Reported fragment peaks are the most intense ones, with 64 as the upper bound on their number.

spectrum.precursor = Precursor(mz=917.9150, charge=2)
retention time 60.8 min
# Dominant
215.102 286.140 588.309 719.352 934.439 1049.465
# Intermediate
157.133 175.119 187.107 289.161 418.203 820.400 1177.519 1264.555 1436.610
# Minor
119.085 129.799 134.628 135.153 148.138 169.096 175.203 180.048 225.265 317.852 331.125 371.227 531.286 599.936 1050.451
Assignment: VDALGDSQDNTMGLENR (confident)
PTMs: none
Chemical formula: C72H119N23O31S
Error: -0.5 ppm
Intensity explained: 85%
Measured neutral mass: 1833.815 Da
Order not shown by the fragments: V1-D2, G5-D6
Ion assignments: 175.119 y1; 187.107 a2; 215.102 b2; 286.140 b3; 289.161 y2; 331.125 internal-DSQ; 418.203 y3; 531.286 y4; 588.309 y5; 719.352 y6; 820.400 y7; 934.439 y8; 1049.465 y9; 1177.519 y10; 1264.555 y11; 1436.610 y13

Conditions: Biological source: Arabidopsis thaliana. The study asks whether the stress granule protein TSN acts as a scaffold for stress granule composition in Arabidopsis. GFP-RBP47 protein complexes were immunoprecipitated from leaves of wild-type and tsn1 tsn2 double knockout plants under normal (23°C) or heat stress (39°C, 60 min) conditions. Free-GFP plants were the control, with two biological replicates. Leaf extracts immunoprecipitated with anti-GFP magnetic beads (µMACS), on-bead trypsin digestion, stage-tip desalting; nanoLC C18 (Waters BEH, 25 cm) on Orbitrap Eclipse, DDA HCD, label-free iBAQ quantification in MaxQuant. Proteins were cut into peptides with trypsin.